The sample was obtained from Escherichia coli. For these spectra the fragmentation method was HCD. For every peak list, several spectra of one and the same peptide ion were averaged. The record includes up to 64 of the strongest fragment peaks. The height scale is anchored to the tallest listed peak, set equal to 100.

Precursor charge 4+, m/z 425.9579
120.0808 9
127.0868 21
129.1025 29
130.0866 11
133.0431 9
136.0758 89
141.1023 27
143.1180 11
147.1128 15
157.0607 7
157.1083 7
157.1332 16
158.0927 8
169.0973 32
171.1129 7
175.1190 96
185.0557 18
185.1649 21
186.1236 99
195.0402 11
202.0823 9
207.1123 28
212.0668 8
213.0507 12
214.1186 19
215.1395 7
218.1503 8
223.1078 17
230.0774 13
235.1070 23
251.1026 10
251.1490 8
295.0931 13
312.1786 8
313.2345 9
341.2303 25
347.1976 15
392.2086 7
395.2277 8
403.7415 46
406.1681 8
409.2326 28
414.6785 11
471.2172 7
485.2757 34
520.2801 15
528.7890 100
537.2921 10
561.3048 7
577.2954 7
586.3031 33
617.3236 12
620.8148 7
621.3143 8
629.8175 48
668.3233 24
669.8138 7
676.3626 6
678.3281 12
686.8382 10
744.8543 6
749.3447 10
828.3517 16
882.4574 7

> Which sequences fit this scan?
#1 NVDNSDSYLRQPHR [firm, 99%]

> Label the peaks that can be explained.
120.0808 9 ?
127.0868 21 ?
129.1025 29 ?
130.0866 11 ?
133.0431 9 ?
136.0758 89 imm Y
141.1023 27 ?
143.1180 11 ?
147.1128 15 ?
157.0607 7 ?
157.1083 7 y1-H2O
157.1332 16 ?
158.0927 8 y1-NH3
169.0973 32 ?
171.1129 7 ?
175.1190 96 y1
185.0557 18 ?
185.1649 21 ?
186.1236 99 a2
195.0402 11 ?
202.0823 9 int NS
207.1123 28 ?
212.0668 8 ?
213.0507 12 ?
214.1186 19 b2
215.1395 7 ?
218.1503 8 ?
223.1078 17 int SY-CO
230.0774 13 int DN
235.1070 23 ?
251.1026 10 int SY
251.1490 8 ?
295.0931 13 ?
312.1786 8 y2
313.2345 9 ?
341.2303 25 ?
347.1976 15 y5 2+
392.2086 7 y3-NH3
395.2277 8 y6-NH3 2+
403.7415 46 y6 2+
406.1681 8 ?
409.2326 28 y3
414.6785 11 ?
471.2172 7 ?
485.2757 34 y7 2+
520.2801 15 ?
528.7890 100 y8 2+
537.2921 10 y4
561.3048 7 ?
577.2954 7 y9-H2O 2+
586.3031 33 y9 2+
617.3236 12 ?
620.8148 7 y10-H2O 2+
621.3143 8 y10-H2O 2+ iso1
629.8175 48 y10 2+
668.3233 24 ?
669.8138 7 ?
676.3626 6 y5-NH3
678.3281 12 y11-NH3 2+
686.8382 10 y11 2+
744.8543 6 ?
749.3447 10 ?
828.3517 16 ?
882.4574 7 ?

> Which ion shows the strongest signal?
m/z 528.7890 corresponds to y8 2+, i.e. the last 8 residues (SYLRQPHR), charge 2+.

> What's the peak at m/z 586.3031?
The ion y9 2+ gives the peak at m/z 586.3031; it corresponds to the last 9 residues (DSYLRQPHR), charge 2+.